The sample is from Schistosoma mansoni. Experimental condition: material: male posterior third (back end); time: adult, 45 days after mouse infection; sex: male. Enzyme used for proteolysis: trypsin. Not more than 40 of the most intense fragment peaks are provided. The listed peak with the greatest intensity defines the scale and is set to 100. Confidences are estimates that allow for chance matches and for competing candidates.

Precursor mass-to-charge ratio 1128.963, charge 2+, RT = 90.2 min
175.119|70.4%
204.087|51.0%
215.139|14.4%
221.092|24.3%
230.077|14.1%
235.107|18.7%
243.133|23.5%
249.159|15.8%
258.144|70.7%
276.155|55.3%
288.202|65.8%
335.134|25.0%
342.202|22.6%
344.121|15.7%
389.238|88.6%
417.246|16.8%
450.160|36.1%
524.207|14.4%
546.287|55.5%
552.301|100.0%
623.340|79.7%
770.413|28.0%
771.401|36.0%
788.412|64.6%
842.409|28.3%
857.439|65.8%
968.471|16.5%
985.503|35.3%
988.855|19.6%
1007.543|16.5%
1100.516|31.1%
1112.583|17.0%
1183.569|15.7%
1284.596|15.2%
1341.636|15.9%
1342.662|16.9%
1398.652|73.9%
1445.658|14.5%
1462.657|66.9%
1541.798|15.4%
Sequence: YGNDGC(cam)QGGTM(ox)DQSFAYLEK (confidence 99%)
Modified residues: carbamidomethylation on C6 and oxidation on M11
Formula: C94H137N25O36S2
Bonds covered: 12 of 19
Neutral mass: 2255.911 Da
Stretches of unproven order: Y1-G2, G5-Q7, G8-M11, E19-K20
Peak identities:
175.119|70.4% "unknown"
204.087|51.0% "unknown"
215.139|14.4% "internal LE-28"
221.092|24.3% "b2"
230.077|14.1% "internal ND"
235.107|18.7% "internal SF"
243.133|23.5% "internal LE"
249.159|15.8% "unknown"
258.144|70.7% "y2-18"
276.155|55.3% "y2"
288.202|65.8% "unknown"
335.134|25.0% "b3"
342.202|22.6% "unknown"
344.121|15.7% "internal GNDG"
389.238|88.6% "y3"
417.246|16.8% "unknown"
450.160|36.1% "b4"
524.207|14.4% "unknown"
546.287|55.5% "unknown"
552.301|100.0% "y4"
623.340|79.7% "y5"
770.413|28.0% "y6"
771.401|36.0% "unknown"
788.412|64.6% "unknown"
842.409|28.3% "unknown"
857.439|65.8% "y7"
968.471|16.5% "y8-17"
985.503|35.3% "y8"
988.855|19.6% "unknown"
1007.543|16.5% "unknown"
1100.516|31.1% "y9"
1112.583|17.0% "unknown"
1183.569|15.7% "y10-64"
1284.596|15.2% "unknown"
1341.636|15.9% "y12-64"
1342.662|16.9% "unknown"
1398.652|73.9% "y13-64"
1445.658|14.5% "unknown"
1462.657|66.9% "y13"
1541.798|15.4% "unknown"